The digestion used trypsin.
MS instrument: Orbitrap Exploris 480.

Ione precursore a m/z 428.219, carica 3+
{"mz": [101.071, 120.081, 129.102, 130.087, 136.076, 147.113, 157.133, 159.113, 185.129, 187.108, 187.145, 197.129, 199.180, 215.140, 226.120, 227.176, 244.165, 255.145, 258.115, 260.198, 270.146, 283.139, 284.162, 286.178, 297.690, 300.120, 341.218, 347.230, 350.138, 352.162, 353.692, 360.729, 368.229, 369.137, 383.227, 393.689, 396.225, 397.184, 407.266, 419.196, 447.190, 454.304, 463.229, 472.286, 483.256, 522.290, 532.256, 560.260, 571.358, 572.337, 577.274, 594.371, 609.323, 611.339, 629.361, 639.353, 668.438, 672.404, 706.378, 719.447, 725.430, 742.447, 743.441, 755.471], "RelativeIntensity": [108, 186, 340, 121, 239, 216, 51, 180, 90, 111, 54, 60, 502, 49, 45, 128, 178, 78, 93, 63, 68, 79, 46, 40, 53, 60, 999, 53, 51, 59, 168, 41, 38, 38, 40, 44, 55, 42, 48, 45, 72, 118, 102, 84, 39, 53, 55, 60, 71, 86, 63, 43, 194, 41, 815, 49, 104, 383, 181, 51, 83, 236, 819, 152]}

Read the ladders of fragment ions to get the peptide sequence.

The 3+ precursor ion, m/z 428.219, has neutral mass 1281.635 Da.

Take water plus a proton (19.018) as the start and read the y series from the C-terminus:
y1 147.113: +128.095 = K
y2 260.198: +113.085 = L/I
y3 407.266: +147.068 = F
y4 522.290: +115.024 = D
y5 609.323: +87.033 = S
y6 706.378: +97.055 = P
Spacing between the final y ion and MH+: 576.26 = residues left unassigned

Reading from the N-terminal end, the b series starts at a proton (1.007):
b? 463.229: +462.222 = residues left unassigned
b? 577.274: +114.045 = N

Putting the steps together: {462.222}NPSDFLK. This is not a full sequence. Mass does not tell L from I, so L stands for either.

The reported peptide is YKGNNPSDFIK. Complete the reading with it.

- YKGN: calculated 462.223, observed 462.222
Peptide mass: 1281.635 Da (calculated).

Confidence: very strong, 99%
Marked peaks: {"147.11": "y1", "260.20": "y2", "407.27": "y3", "522.29": "y4", "609.32": "y5", "706.38": "y6", "353.69": "y6++", "463.23": "b4", "577.27": "b5", "129.10": "y1-H2O", "130.09": "y1-NH3", "560.26": "b10-NH3++", "120.08": "imm(F)", "136.08": "imm(Y)"}